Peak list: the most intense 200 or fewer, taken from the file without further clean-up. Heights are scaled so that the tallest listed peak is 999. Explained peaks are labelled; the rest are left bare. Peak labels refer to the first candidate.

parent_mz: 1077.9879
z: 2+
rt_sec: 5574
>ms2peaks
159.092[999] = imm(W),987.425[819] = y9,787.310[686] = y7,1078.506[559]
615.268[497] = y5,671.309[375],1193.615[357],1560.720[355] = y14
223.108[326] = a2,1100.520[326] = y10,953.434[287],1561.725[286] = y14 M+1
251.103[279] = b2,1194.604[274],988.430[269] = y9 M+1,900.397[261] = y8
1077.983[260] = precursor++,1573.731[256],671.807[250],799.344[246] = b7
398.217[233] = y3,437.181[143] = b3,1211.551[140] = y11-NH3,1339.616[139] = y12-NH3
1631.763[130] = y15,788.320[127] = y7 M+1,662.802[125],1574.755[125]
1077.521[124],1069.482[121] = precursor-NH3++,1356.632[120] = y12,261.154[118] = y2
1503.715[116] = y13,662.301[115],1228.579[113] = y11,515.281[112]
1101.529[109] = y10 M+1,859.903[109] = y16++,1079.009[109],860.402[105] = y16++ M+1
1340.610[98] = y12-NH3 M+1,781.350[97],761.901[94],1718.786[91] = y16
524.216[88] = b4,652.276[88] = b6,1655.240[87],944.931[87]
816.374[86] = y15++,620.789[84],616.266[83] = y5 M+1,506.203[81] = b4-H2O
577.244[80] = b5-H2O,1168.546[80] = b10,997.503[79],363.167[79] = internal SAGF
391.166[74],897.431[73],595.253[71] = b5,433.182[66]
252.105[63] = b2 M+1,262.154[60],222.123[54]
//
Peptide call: SYWSAGFQQLSLGDGC[Carbamidomethyl]HNK, high
Molecular formula: C94H135N27O30S
Precursor error: +1.1 ppm
Bond coverage: 14 of 18
From protein: Metalloendopeptidase (NEMVEDRAFT_v1g53249, A7T1P7)
Residues: 43-61
Species: Nematostella vectensis

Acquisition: The biological source of the sample is Nematostella vectensis. The digesting enzyme was trypsin. Note that the data were acquired on Q Exactive with HCD fragmentation.